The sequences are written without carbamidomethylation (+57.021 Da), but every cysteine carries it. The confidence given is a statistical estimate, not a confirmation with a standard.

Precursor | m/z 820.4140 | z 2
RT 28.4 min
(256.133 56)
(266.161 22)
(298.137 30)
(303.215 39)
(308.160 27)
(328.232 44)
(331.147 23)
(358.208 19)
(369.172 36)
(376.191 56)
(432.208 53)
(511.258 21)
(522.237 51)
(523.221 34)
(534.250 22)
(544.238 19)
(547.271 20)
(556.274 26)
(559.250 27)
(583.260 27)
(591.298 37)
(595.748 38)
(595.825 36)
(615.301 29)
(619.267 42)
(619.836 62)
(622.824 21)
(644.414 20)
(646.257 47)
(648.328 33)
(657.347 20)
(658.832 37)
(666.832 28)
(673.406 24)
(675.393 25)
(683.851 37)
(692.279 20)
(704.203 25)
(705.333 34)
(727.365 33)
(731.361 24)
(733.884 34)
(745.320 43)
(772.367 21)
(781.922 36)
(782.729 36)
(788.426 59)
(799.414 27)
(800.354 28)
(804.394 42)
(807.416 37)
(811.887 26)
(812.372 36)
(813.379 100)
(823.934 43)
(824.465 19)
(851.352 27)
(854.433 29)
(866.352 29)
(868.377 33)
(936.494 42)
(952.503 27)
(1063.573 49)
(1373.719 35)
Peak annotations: 256.133 b3-H2O | 358.208 y3-NH3 | 673.406 y6 | 683.851 y12 2+ | 705.333 b7 | 788.426 y7 | 1063.573 y9
Rank 1: SSVESSKFDLANSLR (probable, 90%)
Modified residues: none | Monoisotopic mass: 1638.8213 Da | Precursor mass error: -4.8 ppm

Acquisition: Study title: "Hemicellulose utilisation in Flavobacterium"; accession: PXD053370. The sample was obtained from Flavobacterium sp. F52. Sample conditions: material: whole cells; medium: minimal A medium with glucose. Protein digestion was performed with trypsin. Measured on Orbitrap Fusion.